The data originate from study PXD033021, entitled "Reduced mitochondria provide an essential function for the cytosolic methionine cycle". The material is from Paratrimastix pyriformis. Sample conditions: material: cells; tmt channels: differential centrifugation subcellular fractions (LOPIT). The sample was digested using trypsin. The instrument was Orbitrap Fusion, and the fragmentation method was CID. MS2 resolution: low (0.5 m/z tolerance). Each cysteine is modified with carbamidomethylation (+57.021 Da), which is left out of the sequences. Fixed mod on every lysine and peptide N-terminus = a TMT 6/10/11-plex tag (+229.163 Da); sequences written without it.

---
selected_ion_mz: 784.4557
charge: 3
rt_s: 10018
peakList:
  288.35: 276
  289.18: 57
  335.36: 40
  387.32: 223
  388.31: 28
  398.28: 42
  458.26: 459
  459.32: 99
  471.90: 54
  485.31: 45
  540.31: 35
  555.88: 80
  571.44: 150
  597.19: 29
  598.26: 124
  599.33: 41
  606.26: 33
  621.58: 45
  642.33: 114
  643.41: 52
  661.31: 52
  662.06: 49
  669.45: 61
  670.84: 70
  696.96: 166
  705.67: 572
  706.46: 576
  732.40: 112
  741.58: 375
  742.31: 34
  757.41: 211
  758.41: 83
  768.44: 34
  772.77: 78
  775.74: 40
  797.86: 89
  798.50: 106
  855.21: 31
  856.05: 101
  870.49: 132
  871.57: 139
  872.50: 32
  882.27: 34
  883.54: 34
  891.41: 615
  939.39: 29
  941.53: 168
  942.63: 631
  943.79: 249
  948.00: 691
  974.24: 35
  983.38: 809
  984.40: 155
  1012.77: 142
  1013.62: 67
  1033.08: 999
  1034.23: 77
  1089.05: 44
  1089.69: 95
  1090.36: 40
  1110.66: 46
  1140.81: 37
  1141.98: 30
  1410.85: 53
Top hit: AALIASDAPATQAALDALAVLR - confident, 99%
Precursor mass error: +1.3 ppm
Bonds covered: 17 of 21
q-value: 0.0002
Protein's organism: Paratrimastix pyriformis
Neutral mass: 2350.345 Da
Order not shown by the fragments: A1-L3, S6-D7, P9-A10
Annotated peaks:
mz,ion
288.35,y2
387.32,y3
388.31,y3 13C
458.26,y4
459.32,y4 13C
485.31,b3
571.44,y5
598.26,b4
599.33,b4 13C
606.26,b11²⁺
621.58,y12²⁺
642.33,y6
643.41,y6 13C
669.45,b5
705.67,y14²⁺
741.58,b14²⁺
757.41,y7
758.41,y7 13C
797.86,b15²⁺
870.49,y8
871.57,b7
872.50,b7 13C
891.41,b17²⁺
941.53,y9
942.63,b8
943.79,b8 13C
948.00,b18²⁺
974.24,b19-H2O²⁺
983.38,b19²⁺
1012.77,y10
1013.62,y10 13C
1033.08,b20²⁺
1089.05,b21²⁺
1110.66,b10
1140.81,y11
1141.98,y11 13C
1410.85,b13